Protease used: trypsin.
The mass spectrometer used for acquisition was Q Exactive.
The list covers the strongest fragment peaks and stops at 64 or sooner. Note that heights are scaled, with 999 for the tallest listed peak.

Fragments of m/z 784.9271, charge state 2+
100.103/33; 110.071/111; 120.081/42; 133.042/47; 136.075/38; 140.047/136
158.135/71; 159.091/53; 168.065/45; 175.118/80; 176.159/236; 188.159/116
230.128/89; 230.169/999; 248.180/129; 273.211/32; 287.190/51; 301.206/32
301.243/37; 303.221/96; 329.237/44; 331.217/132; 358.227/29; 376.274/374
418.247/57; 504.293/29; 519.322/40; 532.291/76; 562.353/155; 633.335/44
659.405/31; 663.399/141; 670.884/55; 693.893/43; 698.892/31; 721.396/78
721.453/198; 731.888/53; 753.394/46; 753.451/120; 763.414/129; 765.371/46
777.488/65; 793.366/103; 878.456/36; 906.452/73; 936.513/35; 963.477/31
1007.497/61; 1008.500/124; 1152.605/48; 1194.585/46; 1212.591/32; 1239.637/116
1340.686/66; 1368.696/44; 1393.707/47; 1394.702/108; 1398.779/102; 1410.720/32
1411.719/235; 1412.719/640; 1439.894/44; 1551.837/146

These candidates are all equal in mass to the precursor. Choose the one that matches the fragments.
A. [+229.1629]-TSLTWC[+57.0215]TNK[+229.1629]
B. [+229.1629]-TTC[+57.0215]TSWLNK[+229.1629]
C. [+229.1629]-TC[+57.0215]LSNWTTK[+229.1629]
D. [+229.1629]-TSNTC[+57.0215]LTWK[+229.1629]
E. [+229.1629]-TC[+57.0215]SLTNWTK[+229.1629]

Final answer: D, [+229.1629]-TSNTC[+57.0215]LTWK[+229.1629]. Number of matched b and y ions: 3 for A, 2 for B, 2 for C, 11 for D and 4 for E.

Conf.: very high, 99%
Annotation:
  376.274 y1
  562.353 y2
  663.399 y3
  936.513 y5
  331.217 b1
  418.247 b2
  532.291 b3
  633.335 b4
  793.366 b5
  906.452 b6
  1007.497 b7
  303.221 a1
  504.293 a3
  765.371 a5
  878.456 a6
  133.042 imm. C(cam)
  159.091 imm. W
  230.169 tag ion